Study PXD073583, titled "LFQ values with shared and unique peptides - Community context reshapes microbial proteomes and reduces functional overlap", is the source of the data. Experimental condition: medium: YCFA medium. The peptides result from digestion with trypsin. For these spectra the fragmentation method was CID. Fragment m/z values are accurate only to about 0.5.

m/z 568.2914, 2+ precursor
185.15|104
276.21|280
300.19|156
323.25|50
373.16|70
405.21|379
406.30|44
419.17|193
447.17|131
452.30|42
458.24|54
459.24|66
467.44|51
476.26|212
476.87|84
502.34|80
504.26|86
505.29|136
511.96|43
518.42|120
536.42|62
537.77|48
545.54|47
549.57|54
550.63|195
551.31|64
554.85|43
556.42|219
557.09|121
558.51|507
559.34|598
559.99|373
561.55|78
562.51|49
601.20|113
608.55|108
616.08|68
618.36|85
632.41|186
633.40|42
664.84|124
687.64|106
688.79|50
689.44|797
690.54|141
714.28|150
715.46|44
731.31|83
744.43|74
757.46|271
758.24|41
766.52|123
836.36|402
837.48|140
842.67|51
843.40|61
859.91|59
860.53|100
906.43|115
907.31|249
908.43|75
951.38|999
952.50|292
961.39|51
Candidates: {"LADFGNLETR": "99%"}
Elemental formula: C49H78N14O17; Precursor error: +1.2 ppm; Backbone bonds with an ion: 9 of 9; Source protein: Multidrug efflux pump subunit AcrA (Membrane-fusion protein) (SAMN02745229_00488, A0A1M5T5S8); Observed mass: 1134.568 Da
Interpreted peaks:
951.38: y8
689.44: y6
559.34: precursor-18^2
836.36: y7
405.21: y3
952.50: y8+i
276.21: y2
476.26: y8^2 or a5
419.17: a4 or y7^2
632.41: y5
300.19: b3
714.28: b7-17
690.54: y6+i
837.48: y7+i
447.17: b4
518.42: y4
601.20: b6-17
185.15: b2
860.53: b8
504.26: b5
618.36: b6
731.31: b7
843.40: b8-17
961.39: b9
715.46: b7-17+i
406.30: y3+i
511.96: y9^2
633.40: y5+i